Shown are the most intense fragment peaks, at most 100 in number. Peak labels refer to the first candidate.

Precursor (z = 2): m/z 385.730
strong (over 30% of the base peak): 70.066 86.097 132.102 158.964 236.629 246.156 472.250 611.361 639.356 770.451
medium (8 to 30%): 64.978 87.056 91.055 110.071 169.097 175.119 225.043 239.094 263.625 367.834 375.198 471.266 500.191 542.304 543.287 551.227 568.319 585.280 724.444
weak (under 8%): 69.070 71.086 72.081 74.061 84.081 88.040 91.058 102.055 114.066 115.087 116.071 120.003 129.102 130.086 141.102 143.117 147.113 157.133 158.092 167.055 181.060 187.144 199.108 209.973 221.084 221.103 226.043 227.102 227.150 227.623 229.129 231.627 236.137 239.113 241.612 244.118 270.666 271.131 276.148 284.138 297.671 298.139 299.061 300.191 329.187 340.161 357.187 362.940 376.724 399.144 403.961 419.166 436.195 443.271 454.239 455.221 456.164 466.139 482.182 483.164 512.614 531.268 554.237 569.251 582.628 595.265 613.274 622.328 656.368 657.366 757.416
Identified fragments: y1 +L at 132.102 | y3 +PA at 300.191 | b4 at 471.266 | b4++ at 236.137 | b5 +P at 568.319 | b6 +A at 639.356 | b4-NH3 at 454.239 | b4-NH3++ at 227.623 | b5-NH3++ at 276.148 | b6-NH3 at 622.328 | a4 at 443.271 | a6 at 611.361 | parent-H2O++ at 376.724 | parent at 770.451 | internal EPA at 298.139 | imm P at 70.066 | imm K-NH3 at 84.081 | imm L/I at 86.097 | imm E at 102.055
Match: KRGEPAL, 30%
Observed mass: 769.445 Da

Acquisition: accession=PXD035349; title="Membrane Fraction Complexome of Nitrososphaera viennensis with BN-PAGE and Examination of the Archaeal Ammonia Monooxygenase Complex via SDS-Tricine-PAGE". Taxon: Nitrososphaera viennensis EN76. Sample details: strain: EN76; material: membrane fraction; medium: freshwater medium with ammonium chloride and pyruvate; setting: continuous bioreactor culture; extract: n-dodecyl-beta-D-maltoside solubilised membrane proteins, gel bands. The digesting enzyme was trypsin. Recorded on Q Exactive HF. These are deconvoluted peaks, so an ion of higher charge, the precursor included, can appear at its 1+ m/z.